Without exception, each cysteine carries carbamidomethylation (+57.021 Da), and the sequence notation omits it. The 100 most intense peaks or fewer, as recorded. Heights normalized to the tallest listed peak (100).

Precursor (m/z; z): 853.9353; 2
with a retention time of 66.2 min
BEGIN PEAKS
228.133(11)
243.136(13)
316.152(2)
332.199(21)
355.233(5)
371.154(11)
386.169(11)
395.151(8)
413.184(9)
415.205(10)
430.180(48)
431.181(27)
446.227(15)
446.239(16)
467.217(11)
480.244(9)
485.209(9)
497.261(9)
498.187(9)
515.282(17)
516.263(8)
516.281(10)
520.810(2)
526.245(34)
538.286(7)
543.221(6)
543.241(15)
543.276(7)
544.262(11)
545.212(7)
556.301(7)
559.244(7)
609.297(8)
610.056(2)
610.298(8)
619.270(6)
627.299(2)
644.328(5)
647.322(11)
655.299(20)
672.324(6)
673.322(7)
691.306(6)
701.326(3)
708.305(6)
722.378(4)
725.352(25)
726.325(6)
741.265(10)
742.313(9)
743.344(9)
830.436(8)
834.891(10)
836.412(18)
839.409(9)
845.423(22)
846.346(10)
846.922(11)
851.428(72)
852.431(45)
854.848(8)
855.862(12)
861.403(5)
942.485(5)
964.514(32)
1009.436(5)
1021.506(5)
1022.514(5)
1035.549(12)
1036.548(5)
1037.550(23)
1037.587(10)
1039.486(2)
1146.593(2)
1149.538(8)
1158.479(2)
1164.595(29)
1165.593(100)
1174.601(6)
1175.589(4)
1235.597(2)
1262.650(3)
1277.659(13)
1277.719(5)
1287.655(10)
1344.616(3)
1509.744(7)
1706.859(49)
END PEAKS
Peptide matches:
#1 SLDNIEAIELYNGQK 99%
Theoretical neutral mass: 1705.8523 Da | Precursor error: +2.2 ppm | Peptide ends: one end was not made by the enzyme | Residues the ladder does not order: S1-D3, G13-K15
Peak labels: 316.152 (b3), 332.199 (y3), 446.239 (y4), 515.282 (a5), 516.281 (a5+i), 526.245 (b5-NH3), 543.276 (b5), 609.297 (y5), 644.328 (a6), 655.299 (b6-NH3), 672.324 (b6), 722.378 (y6), 725.352 (b7-H2O), 726.325 (b7-NH3), 743.344 (b7), 839.409 (b8-NH3), 845.423 (prec-NH3²⁺), 851.428 (y7), 852.431 (y7+i), 964.514 (y8), 1035.549 (y9), 1036.548 (y9+i), 1146.593 (y10-H2O), 1164.595 (y10), 1277.659 (y11), 1706.859 (prec)

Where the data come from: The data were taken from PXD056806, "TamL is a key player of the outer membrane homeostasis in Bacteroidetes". The sample originates from Flavobacterium johnsoniae. Recorded for this sample: medium: CYE medium. enzyme=trypsin. The mass spectrometer used for acquisition was timsTOF Pro.